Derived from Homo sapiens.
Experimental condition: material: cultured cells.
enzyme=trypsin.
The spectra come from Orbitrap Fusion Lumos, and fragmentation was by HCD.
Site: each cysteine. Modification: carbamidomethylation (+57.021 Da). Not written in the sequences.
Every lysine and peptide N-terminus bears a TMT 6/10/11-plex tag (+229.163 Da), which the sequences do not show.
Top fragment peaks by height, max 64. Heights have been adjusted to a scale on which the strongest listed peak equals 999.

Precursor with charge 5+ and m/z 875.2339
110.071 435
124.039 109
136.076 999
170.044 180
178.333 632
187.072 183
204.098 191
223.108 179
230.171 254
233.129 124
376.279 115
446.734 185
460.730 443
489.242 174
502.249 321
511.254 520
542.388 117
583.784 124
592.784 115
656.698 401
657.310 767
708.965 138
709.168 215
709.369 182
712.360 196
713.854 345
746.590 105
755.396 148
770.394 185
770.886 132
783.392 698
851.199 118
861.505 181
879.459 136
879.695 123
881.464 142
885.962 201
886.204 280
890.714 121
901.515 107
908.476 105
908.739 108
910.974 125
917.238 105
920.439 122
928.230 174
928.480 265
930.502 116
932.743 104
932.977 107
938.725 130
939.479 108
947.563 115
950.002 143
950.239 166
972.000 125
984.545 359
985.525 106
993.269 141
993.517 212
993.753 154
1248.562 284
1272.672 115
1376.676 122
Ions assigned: 204.098: y2 +NA, 712.360: b4, 783.392: b5 +A, 460.730: b6²⁺ +H, 511.254: b7²⁺ +T, 592.784: b8²⁺ +Y, 657.310: b9²⁺ +E, 713.854: b10²⁺ +L, 770.394: b11²⁺ +L, 984.545: b13²⁺ +AK, 656.698: b13³⁺, 187.072: y2-NH3, 502.249: b7-H2O²⁺, 583.784: b8-H2O²⁺, 755.396: a5, 542.388: int LAK, 110.071: immonium H, 136.076: immonium Y, 230.171: tag ion
Candidate peptides:
* DYFGAHTYELLAKPGQFIHTNWTGHGGTVSSSSYNA	0.90
Calculated monoisotopic mass: 4371.1391 Da
Matched intensity: 49%
Backbone bonds with an ion: 10 of 35
From protein: 6-phosphogluconate dehydrogenase, decarboxylating (PGD, P52209)
Organism: Homo sapiens
Residues the ladder does not order: D1-G4, A12-K13, P14-Y34, N35-A36